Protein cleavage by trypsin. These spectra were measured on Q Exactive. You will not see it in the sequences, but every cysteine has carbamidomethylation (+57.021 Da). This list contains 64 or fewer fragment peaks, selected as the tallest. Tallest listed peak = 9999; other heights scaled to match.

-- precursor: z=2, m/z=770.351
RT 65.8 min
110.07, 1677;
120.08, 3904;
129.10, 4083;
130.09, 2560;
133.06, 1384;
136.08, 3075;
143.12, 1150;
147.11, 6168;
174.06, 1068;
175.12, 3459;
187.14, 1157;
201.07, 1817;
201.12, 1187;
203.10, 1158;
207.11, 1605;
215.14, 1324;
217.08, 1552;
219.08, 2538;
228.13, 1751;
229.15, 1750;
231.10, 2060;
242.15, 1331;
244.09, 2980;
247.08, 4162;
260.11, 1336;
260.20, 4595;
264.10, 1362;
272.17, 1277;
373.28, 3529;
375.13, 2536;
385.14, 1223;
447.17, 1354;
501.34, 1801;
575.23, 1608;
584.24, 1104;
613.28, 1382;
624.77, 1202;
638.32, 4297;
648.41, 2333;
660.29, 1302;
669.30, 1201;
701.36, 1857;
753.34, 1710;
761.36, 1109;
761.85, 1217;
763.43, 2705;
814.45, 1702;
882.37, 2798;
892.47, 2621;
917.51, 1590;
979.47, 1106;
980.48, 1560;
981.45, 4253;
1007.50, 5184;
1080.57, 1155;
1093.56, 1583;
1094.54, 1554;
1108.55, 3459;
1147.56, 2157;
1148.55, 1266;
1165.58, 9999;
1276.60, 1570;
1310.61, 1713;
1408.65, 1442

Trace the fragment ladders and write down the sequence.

The 2+ precursor at m/z 770.351 corresponds to a neutral mass of 1538.687 Da.

y ladder, starting at 19.018 for water plus a proton, read from the C-terminus:
y1 147.11: +128.09 = K
y2 260.20: +113.09 = L/I
y3 373.28: +113.08 = L/I
y4 501.34: +128.06 = Q
y5 648.41: +147.07 = F
y6 763.43: +115.02 = D
y7 892.47: +129.04 = E
y8 1007.50: +115.03 = D
y9 1108.55: +101.05 = T
y10 1165.58: +57.03 = G
y12 1408.65: +243.07 = possibly D + Q, or E + N
Step from the final y ion to the whole peptide (MH+): 131.04 = M

b ions: N-terminus first, starting mass one proton (1.007):
b2 247.08: +246.07 = possibly D + M
b3 375.13: +128.05 = Q

The complement of y 1408.65 lies 115.03 from b 247.08: D

The assignment is MDQGTDEDFQILK, and calculation gives its mass as 1538.692 Da. The mass differences alone cannot distinguish L from I.

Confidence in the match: 0.99
Ions assigned: 120.08 is immonium F, 129.10 is y1-H2O, 130.09 is y1-NH3, 147.11 is y1, 217.08 is internal TD, 219.08 is a2, 242.15 is internal QI, 244.09 is internal DQ, 247.08 is b2, 260.20 is y2, 373.28 is y3, 375.13 is b3, 501.34 is y4, 638.32 is y11-H2O^2, 648.41 is y5, 761.85 is parent-NH3^2, 763.43 is y6, 892.47 is y7, 1007.50 is y8, 1108.55 is y9, 1147.56 is y10-H2O, 1148.55 is y10-NH3, 1165.58 is y10, 1276.60 is y11-NH3, 1408.65 is y12